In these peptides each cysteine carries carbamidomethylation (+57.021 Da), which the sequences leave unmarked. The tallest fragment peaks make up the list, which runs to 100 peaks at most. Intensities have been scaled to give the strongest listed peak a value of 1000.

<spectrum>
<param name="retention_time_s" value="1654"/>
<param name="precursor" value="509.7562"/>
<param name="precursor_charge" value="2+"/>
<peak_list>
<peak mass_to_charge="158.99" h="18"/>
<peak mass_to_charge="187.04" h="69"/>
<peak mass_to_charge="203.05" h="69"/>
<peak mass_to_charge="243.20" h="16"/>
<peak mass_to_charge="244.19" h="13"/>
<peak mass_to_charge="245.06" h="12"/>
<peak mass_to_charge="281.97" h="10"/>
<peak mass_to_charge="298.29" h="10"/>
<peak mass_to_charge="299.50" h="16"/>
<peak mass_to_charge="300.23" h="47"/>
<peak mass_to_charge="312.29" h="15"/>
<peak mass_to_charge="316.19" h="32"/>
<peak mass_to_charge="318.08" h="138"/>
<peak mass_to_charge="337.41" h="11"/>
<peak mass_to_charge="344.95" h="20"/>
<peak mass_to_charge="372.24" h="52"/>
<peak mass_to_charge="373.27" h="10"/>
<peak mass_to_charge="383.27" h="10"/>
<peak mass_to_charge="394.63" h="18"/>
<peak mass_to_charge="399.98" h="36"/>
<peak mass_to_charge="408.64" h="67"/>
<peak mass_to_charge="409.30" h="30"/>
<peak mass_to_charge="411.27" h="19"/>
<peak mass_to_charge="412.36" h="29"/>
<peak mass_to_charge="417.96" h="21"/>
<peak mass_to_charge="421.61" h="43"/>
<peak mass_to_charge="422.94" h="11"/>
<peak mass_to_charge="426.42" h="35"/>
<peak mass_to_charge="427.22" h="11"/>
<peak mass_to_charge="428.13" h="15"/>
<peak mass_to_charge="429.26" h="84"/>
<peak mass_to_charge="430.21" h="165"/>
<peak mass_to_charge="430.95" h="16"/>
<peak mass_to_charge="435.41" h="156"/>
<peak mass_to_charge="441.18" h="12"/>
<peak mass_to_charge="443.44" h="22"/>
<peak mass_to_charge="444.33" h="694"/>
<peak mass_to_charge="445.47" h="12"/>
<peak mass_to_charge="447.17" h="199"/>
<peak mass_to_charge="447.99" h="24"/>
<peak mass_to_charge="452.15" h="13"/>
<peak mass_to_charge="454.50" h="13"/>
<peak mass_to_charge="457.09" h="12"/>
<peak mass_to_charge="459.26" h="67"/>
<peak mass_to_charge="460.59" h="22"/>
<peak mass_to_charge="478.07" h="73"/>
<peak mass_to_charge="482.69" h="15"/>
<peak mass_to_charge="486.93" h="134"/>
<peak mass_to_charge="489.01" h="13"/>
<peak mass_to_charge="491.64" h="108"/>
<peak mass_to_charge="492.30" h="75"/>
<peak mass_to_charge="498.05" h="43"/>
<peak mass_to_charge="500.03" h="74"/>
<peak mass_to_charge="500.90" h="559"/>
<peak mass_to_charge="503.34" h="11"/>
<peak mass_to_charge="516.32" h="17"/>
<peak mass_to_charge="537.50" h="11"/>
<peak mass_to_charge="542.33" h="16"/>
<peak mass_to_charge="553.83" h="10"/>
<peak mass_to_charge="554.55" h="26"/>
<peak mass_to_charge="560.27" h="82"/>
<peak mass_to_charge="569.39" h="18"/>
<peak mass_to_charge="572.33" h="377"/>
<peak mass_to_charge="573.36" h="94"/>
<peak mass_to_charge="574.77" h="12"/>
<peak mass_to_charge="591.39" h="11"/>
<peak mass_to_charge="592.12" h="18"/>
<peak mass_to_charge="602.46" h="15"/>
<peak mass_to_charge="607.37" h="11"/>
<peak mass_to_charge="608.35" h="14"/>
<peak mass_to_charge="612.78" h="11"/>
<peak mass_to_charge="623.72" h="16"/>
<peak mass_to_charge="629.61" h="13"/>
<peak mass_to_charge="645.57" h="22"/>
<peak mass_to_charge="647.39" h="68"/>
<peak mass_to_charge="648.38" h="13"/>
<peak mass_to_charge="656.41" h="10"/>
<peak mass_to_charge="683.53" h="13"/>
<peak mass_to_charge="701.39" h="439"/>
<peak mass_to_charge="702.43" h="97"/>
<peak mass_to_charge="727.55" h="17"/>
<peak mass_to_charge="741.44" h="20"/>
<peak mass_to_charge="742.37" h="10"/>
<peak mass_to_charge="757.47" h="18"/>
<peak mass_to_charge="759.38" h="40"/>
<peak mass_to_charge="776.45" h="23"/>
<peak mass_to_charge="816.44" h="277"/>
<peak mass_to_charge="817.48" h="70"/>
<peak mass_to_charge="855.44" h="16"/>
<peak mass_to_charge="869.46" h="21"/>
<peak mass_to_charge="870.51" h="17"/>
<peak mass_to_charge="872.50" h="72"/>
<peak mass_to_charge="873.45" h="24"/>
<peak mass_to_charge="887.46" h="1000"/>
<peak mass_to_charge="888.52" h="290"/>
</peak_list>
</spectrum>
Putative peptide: KNESLEDAL [99%]
PTMs: none; Formula: C42H71N11O18; Mass error: -0.0 ppm; Bonds covered: 7 of 8; Protein match: Small ribosomal subunit protein bS21 (rpsU, P21478); Species: Bacillus subtilis; Termini: one end was not made by the enzyme
Assigned peaks: y2 +AL = 203.05, y3 +D = 318.08, y4 +E = 447.17, y5 +L = 560.27, y6 +S = 647.39, y7 +E = 776.45, b3 +KNE = 372.24, b4 +S = 459.26, b5 +L = 572.33, b6 +E = 701.39, b7 +D = 816.44, b8 +A = 887.46, b8++ = 444.33, y3-H2O = 300.23, y4-H2O = 429.26, y8-H2O = 872.50, b8-H2O = 869.46, b8-H2O++ = 435.41, p-H2O++ = 500.90, b3 isotope = 373.27, y4 isotope = 447.99, b5 isotope = 573.36, y6 isotope = 648.38, b6 isotope = 702.43, b7 isotope = 817.48, b8 isotope = 888.52

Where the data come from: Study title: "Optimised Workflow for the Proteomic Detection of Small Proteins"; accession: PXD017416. The sample analysed here came from Bacillus subtilis subsp. subtilis str. 168. Sample details: strain: 168 trp+; material: cells (intracellular proteins); extract: Arg-C digest; method: LTQ Orbitrap Elite, CID. Tandem mass spectra were obtained by CID. Fragment m/z values are accurate only to about 0.5.